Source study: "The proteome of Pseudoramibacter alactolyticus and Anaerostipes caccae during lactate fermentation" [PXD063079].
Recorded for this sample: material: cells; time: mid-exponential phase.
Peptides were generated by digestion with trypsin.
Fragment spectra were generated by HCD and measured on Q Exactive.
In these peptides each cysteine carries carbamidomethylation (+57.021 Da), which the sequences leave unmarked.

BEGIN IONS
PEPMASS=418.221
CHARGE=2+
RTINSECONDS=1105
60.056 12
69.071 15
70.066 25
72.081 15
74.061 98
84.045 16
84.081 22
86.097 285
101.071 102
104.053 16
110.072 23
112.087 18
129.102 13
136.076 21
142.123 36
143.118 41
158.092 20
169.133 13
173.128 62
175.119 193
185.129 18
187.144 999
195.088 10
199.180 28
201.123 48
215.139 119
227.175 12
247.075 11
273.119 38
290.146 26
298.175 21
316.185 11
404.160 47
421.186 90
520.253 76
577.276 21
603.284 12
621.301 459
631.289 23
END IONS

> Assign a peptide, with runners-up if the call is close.
1. TITVMDR - 0.99

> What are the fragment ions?
72.08 [V immonium]; 74.06 [a1+]; 86.10 [L/I immonium]; 104.05 [M immonium]; 112.09 [R-NH3 immonium]; 158.09 [y1-NH3+]; 173.13 [internal TV-CO]; 175.12 [y1+]; 187.14 [a2+]; 201.12 [internal TV]; 215.14 [b2+]; 247.08 [internal MD]; 273.12 [y2-NH3+]; 290.15 [y2+]; 298.18 [b3-H2O+]; 316.19 [b3+]; 404.16 [y3-NH3+]; 421.19 [y3+]; 520.25 [y4+]; 621.30 [y5+]

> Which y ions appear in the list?
y1, y2, y3, y4 and y5.

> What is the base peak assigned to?
The peak at m/z 187.144 is a2+: the first 2 residues (TI), charge 1+, minus CO.

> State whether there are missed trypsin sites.
Count: 0.

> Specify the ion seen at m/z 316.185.
The ion b3+ accounts for m/z 316.185: the first 3 residues (TIT), charge 1+.